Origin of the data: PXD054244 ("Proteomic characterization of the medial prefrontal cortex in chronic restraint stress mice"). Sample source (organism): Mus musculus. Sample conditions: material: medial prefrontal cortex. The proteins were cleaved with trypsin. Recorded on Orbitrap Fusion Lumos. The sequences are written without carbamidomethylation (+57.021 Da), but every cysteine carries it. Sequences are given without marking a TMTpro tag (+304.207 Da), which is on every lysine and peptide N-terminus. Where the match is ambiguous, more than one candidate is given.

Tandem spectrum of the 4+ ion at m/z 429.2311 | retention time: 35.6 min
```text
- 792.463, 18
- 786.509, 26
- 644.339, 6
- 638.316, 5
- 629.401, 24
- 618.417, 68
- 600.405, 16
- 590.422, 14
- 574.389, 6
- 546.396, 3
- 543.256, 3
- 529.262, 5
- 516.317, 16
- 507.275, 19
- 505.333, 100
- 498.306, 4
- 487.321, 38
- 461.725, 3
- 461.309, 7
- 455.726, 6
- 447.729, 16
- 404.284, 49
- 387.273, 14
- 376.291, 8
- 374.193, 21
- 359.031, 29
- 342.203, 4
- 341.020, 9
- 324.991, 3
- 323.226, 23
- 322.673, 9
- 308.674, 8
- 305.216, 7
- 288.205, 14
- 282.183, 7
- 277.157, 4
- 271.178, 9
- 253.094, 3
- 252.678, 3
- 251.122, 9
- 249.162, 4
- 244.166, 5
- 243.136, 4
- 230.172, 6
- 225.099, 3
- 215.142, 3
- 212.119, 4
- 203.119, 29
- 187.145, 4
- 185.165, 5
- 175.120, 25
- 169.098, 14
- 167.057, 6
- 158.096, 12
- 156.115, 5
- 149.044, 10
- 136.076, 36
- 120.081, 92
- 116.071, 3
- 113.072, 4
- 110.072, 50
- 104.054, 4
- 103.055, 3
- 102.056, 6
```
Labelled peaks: 175.120 y1 +R | 288.205 y2 +L | 387.273 y3 +V | 516.317 y4 +E | 629.401 y5 +L | 792.463 y6 +Y | 461.725 b5++ | 543.256 b6++ +Y | 271.178 y2-NH3 | 498.306 y4-H2O | 342.203 internal LEV | 102.056 immonium E | 104.054 immonium M | 110.072 immonium H | 120.081 immonium F | 136.076 immonium Y | 305.216 cleaved tag
Candidate: FMSDHYLEVLR, probability 99%
Modifications: only the fixed ones
Molecular formula: C72[13C]7H121N17[15N]2O21S
Share of listed intensity explained: 34%
Species: Mus musculus
Precursor neutral mass: 1712.895 Da
Residues the ladder does not order: F1-H5